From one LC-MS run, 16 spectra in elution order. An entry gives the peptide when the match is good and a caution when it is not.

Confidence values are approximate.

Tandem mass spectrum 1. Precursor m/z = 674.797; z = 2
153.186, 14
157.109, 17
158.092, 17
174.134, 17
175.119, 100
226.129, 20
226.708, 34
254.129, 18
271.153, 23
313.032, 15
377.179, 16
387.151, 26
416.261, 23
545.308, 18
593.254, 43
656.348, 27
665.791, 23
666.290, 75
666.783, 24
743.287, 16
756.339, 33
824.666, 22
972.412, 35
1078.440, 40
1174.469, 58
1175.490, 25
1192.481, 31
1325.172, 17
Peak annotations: 157.109 y1-18, 158.092 y1-17, 175.119 y1, 271.153 b2, 377.179 y3, 593.254 y5, 665.791 precursor-18(2+), 666.290 precursor-17(2+), 756.339 b6, 972.412 b8, 1078.440 y9, 1174.469 b10, 1192.481 y10
Peptide call: RNPWSDSESDR, firm
Modifications: none
Taxon: Homo sapiens
Measured neutral mass: 1347.579 Da
Order not shown by the fragments: P3-D6, S7-E8, S9-D10

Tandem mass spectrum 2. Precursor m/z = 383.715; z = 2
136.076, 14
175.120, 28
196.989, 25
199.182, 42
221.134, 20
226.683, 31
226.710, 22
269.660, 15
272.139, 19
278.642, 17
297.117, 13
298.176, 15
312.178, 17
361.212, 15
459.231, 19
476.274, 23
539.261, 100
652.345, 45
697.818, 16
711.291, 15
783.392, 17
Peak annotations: -
Peptide call: unidentified
Measured neutral mass: 765.415 Da

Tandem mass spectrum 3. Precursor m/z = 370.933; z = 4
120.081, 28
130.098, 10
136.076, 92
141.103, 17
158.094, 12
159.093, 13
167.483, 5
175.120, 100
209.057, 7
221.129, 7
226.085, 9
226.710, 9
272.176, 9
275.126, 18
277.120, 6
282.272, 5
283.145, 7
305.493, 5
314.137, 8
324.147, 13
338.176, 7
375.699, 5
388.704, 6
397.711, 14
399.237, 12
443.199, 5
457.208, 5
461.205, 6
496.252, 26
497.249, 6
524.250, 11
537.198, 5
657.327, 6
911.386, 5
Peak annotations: -
Peptide call: unassigned
Measured neutral mass: 1479.703 Da

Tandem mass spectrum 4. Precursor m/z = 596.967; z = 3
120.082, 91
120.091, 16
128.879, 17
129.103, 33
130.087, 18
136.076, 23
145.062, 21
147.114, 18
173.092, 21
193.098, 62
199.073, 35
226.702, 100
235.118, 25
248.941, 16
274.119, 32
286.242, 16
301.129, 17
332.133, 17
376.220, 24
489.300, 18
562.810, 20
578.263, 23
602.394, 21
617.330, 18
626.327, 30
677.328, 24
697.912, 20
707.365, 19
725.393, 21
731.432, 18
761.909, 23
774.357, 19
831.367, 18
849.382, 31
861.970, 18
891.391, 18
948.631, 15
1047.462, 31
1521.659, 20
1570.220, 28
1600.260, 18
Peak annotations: 129.103 y1-18, 130.087 y1-17, 145.062 b2, 147.114 y1, 376.220 y4, 489.300 y5, 602.394 y6, 731.432 y7
Peptide call: GSPEDKDSEIELLTAGK, good
Modifications: none
Taxon: Homo sapiens
Measured neutral mass: 1787.879 Da
Order not shown by the fragments: G1-S2, P3-I10, T14-G16

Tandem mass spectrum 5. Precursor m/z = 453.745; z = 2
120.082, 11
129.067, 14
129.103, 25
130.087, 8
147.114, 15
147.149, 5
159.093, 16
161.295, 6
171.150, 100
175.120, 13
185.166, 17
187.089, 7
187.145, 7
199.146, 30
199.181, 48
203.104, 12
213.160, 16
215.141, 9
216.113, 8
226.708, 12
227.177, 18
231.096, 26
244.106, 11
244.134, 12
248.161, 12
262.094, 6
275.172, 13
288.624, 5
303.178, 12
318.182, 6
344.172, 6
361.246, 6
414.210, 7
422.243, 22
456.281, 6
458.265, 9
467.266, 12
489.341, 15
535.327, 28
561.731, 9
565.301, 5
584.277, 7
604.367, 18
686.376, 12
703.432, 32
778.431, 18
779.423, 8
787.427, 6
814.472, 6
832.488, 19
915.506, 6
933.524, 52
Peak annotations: 120.082 Imm-F, 129.067 b2, 129.103 y1-18, 130.087 y1-17, 147.114 y1, 159.093 Imm-W, 275.172 y3, 422.243 y4, 535.327 y5, 778.431 y7
Peptide call: GAGWLFGAK, good
Modifications: none
Taxon: Homo sapiens
Measured neutral mass: 905.475 Da
Order not shown by the fragments: G1-A2, G3-W4, G7-A8

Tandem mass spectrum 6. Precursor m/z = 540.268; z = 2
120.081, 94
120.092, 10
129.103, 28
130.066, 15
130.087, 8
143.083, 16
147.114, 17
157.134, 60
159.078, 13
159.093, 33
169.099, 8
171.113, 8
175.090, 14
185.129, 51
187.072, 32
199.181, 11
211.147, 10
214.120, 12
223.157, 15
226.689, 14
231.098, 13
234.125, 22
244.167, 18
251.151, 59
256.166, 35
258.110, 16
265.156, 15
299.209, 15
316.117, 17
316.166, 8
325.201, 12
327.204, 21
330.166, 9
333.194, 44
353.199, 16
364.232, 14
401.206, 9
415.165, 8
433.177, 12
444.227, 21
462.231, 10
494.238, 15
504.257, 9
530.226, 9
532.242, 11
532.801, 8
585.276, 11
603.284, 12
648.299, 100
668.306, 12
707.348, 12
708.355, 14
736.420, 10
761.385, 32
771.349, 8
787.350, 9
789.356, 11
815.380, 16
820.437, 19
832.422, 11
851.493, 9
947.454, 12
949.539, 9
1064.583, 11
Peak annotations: -
Peptide call: unknown
Measured neutral mass: 1078.521 Da
Some peaks fit a peptide that may have been co-isolated: MATEVAADALGEEWK (3+), giving 147.114 y1, 333.194 y2, 433.177 b4, 462.231 y3, 532.242 b5, 603.284 b6, 648.299 y5, 761.385 y6, 832.422 y7

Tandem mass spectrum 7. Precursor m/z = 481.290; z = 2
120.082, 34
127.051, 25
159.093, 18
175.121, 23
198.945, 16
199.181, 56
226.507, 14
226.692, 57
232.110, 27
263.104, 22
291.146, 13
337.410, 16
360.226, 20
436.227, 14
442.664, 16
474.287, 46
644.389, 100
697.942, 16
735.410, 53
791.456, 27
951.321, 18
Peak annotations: 120.082 Imm-F, 175.121 y1, 474.287 b4, 644.389 y5
Peptide call: VFARGKQR, speculative
Measured neutral mass: 960.565 Da

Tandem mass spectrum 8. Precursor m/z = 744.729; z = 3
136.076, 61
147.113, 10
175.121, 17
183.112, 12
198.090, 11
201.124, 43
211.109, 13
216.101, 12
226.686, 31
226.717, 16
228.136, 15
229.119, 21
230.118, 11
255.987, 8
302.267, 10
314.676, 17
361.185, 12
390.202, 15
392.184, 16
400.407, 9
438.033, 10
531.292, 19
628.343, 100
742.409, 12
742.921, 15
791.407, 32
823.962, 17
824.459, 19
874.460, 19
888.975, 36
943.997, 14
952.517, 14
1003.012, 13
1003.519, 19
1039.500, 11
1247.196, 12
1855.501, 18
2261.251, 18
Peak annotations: 136.076 Imm-Y, 147.113 y1, 211.109 b2-17, 228.136 b2, 390.202 y4, 392.184 int. YLD, 742.409 y14(2+), 823.962 y15(2+), 824.459 y15(2+)+i, 943.997 y17-17(2+), 952.517 y17(2+), 1003.012 y18(2+), 1003.519 y18(2+)+i
Peptide call: INTQEYLDVLGRPMVLAGDK, good
Modifications: none
Taxon: Homo sapiens
Measured neutral mass: 2231.165 Da
Order not shown by the fragments: I1-N2, Q4-E5, L7-L16, A17-D19

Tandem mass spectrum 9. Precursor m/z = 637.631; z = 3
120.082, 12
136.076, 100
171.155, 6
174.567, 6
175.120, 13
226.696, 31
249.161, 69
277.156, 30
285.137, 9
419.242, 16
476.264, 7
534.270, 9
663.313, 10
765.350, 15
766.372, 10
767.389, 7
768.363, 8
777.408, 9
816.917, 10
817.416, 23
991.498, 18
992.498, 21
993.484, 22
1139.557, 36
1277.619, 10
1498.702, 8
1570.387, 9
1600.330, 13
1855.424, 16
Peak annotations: -
Peptide call: unidentified
Measured neutral mass: 1909.871 Da

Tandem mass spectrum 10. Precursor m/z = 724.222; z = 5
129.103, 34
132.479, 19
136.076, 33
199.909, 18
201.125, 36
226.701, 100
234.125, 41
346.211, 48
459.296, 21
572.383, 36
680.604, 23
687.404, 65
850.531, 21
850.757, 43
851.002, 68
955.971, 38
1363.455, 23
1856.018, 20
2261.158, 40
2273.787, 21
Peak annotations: -
Peptide call: no peptide assigned
Measured neutral mass: 3616.074 Da

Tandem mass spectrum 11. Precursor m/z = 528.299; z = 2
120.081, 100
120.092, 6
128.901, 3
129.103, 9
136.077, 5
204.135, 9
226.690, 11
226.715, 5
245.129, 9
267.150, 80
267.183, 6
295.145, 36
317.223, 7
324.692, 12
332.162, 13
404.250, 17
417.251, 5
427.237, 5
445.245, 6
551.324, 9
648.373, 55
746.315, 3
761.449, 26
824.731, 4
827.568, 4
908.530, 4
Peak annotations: -
Peptide call: no reliable match
Measured neutral mass: 1054.583 Da

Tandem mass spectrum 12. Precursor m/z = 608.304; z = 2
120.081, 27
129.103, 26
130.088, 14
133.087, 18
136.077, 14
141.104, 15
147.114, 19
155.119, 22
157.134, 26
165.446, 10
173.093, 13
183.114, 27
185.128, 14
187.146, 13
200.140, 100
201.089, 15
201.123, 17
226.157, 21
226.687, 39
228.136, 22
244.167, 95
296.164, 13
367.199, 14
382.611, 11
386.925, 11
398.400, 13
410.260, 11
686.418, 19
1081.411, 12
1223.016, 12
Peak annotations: -
Peptide call: unassigned
Measured neutral mass: 1214.593 Da

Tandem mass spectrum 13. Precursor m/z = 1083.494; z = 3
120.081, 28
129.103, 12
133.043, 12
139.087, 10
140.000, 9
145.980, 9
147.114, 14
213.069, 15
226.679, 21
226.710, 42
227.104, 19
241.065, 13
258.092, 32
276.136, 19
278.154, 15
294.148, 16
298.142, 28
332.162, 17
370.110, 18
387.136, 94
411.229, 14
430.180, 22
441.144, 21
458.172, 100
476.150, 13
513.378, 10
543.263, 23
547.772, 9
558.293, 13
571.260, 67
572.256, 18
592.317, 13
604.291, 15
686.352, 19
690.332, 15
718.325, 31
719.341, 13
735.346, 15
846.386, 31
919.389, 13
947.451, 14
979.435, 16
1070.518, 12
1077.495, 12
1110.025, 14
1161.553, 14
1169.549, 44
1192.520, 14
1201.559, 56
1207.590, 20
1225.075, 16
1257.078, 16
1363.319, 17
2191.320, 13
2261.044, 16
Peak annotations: -
Peptide call: none found
Measured neutral mass: 3247.460 Da

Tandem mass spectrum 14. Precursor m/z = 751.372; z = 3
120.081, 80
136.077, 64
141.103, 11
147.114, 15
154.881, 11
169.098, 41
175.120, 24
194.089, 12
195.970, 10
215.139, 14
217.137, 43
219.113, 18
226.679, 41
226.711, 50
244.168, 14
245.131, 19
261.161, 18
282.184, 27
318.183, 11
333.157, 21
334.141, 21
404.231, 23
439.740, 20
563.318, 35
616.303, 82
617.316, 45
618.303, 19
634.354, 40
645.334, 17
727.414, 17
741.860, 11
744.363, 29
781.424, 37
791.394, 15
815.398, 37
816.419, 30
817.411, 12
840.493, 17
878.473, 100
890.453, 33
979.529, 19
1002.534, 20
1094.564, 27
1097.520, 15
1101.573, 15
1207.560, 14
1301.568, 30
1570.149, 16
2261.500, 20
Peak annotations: -
Peptide call: not identified
Measured neutral mass: 2251.094 Da

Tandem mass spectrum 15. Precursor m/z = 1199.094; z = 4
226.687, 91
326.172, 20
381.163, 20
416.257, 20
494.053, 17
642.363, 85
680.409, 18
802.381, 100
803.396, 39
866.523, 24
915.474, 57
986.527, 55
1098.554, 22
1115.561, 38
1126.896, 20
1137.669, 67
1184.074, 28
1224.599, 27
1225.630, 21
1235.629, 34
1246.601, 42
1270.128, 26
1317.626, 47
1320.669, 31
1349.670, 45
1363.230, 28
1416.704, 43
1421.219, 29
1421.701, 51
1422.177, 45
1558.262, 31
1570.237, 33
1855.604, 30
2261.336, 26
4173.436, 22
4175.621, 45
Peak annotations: -
Peptide call: unknown
Measured neutral mass: 4792.347 Da

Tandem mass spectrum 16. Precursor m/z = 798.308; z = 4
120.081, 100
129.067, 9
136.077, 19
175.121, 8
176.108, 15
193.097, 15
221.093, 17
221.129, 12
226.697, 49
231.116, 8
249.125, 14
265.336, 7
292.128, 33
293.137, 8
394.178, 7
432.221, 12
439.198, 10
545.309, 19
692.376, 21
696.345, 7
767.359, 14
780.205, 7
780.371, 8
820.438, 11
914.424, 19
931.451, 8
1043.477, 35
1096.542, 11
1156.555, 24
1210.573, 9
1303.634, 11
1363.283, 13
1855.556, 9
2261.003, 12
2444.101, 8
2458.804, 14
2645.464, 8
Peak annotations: -
Peptide call: none found
Measured neutral mass: 3189.203 Da
Some peaks fit a peptide that may have been co-isolated: GYAFIEFASFEDAK (2+), giving 221.093 b2, 292.128 b3, 439.198 b4, 767.359 y7, 914.424 y8, 1156.555 y10

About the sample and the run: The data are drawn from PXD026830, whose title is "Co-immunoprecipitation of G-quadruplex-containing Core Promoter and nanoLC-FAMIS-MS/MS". Origin (species): Homo sapiens. Conditions of this sample: strain: HEK293T; material: nuclear extract; extract: pull-down with biotinylated G4-containing core promoter DNA; treatment: vehicle (DMSO). The proteins were cleaved with trypsin. Fragmentation: HCD; instrument: Orbitrap Exploris 480.